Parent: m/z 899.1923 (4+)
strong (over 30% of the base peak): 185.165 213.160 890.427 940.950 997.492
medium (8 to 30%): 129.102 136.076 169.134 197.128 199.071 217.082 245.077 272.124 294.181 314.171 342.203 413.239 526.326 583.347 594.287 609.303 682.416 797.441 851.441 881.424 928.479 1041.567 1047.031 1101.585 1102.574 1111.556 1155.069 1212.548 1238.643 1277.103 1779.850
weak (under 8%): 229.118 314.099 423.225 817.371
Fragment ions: {"y2": 294.181, "y3": 423.225, "y4": 609.303, "y6": 851.441, "y8": 1101.585, "y9": 1238.643, "y14": 1779.850, "y14++": 890.427, "y15++": 940.950, "y16++": 997.492, "y17++": 1047.031, "y18++": 1111.556, "y19++": 1155.069, "y21++": 1277.103, "b2": 213.160, "b3": 342.203, "b4": 413.239, "b5": 526.326, "b6": 583.347, "b7": 682.416, "b8": 797.441, "b9": 928.479, "b10": 1041.567, "y1-H2O": 129.102, "y14-H2O++": 881.424, "a2": 185.165, "int. ES-H2O": 199.071, "int. ES": 217.082, "int. ID": 229.118, "int. DE": 245.077, "int. GVD": 272.124, "int. LEA": 314.171}
Best hit: VLEALGVDMIDESEVLTPADEEHHINKWEFK (confidence 0.99)
Elemental formula: C160H245N39O53S; Theoretical neutral mass: 3592.7396 Da; Precursor error: +0.1 ppm; Backbone bonds with an ion: 21 of 30; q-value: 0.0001; Measured neutral mass: 3592.740 Da; Order not shown by the fragments: V1-L2, D11-E12, P18-E22, H24-I25, N26-K27, F30-K31

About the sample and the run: The sample: organism: Metallosphaera javensis; material: whole cells; treatment: none (host monoculture). Enzymatic digestion was performed using trypsin. Instrument: Orbitrap Exploris 480 (fragmentation by HCD).